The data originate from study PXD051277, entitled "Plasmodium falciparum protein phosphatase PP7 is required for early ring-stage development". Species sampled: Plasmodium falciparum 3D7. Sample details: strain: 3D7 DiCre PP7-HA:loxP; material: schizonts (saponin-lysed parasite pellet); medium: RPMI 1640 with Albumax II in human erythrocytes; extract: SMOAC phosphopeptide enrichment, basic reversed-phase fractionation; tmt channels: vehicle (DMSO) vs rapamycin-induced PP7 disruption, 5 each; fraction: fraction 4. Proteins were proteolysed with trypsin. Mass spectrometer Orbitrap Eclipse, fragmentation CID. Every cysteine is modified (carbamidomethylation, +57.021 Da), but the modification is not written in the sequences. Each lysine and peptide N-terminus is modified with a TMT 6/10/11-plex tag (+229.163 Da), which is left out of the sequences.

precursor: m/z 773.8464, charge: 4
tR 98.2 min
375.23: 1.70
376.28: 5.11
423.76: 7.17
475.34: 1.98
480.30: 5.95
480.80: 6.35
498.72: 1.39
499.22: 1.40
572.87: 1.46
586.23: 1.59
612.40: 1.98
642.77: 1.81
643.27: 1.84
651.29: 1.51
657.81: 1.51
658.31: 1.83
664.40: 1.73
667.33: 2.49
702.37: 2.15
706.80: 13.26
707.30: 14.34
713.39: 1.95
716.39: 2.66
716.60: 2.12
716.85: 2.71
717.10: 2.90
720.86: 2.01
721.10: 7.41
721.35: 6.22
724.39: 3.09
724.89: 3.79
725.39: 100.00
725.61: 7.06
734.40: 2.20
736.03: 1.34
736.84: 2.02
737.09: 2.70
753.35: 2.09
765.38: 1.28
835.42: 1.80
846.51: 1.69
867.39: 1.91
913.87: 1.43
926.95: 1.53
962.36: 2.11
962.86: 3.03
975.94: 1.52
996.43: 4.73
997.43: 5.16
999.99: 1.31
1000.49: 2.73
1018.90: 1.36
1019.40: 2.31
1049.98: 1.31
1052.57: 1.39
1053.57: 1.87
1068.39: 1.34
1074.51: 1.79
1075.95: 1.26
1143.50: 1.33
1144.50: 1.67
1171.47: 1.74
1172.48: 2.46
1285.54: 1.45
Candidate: YDMNNEFS(ph)NDENS(ph)ALIPHHVK, high
Calculated mass: 3091.3554 Da; Precursor error: +0.4 ppm; Share of listed intensity explained: 19%; Backbone bonds with an ion: 10 of 20; Taxon: Plasmodium falciparum; Neutral mass: 3091.356 Da; Order not shown by the fragments: Y1-N4, S8-L15
Fragment ions: 376.28 (y1) | 475.34 (y2) | 612.40 (y3) | 375.23 (y4^2+) | 846.51 (y5) | 423.76 (y5^2+) | 480.30 (y6^2+) | 753.35 (b4) | 867.39 (b5) | 996.43 (b6) | 1143.50 (b7) | 999.99 (y15-H3PO4^2+) | 480.80 (y6^2+ M+1) | 997.43 (b6 M+1) | 1000.49 (y15-H3PO4^2+ M+1) | 1144.50 (b7 M+1)